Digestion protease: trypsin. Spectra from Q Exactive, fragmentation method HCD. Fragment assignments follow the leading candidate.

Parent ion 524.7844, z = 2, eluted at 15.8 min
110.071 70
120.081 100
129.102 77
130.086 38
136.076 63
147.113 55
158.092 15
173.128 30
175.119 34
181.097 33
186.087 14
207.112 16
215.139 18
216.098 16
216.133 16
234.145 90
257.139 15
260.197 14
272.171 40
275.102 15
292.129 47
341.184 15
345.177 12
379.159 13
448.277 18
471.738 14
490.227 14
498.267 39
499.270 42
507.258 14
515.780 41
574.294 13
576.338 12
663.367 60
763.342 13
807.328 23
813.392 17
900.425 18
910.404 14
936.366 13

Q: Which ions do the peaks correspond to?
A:
129.102,y1-H2O
130.086,y1-NH3
147.113,y1
158.092,a2
186.087,b2
260.197,y2
345.177,GSLS internal
448.277,y4
515.780,precursor-H2O^2+
576.338,y5
663.367,y6

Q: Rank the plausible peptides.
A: QGSLSQSTLK - 99%